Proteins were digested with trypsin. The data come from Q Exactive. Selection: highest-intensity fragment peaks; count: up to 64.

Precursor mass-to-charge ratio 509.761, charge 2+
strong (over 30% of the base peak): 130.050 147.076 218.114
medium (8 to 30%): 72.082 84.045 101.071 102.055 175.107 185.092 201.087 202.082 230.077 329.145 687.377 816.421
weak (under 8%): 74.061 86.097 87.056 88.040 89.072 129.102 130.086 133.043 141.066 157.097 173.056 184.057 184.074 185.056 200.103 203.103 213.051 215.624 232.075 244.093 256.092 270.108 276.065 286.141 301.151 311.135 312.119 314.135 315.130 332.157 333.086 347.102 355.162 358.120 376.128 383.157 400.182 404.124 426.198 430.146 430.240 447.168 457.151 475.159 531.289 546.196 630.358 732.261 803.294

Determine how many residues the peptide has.
10 residues long.

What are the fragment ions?
430.240 → y4
531.289 → y5
630.358 → y6
687.377 → y7
816.421 → y8
203.103 → b2
185.092 → b2-H2O
314.135 → b3-H2O
74.061 → a1
175.107 → a2
72.082 → immonium V
84.045 → immonium E-H2O
102.055 → immonium E

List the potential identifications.
TTEGVTPASR [99%]
Probably mixed in: NDVAC[Carbamidomethyl]DGAAQ, 2+, precursor 510.71. Ions: y1 147.076, y2 218.114, b2 230.077, b3 329.145, b4 400.182, b7 732.261, b8 803.294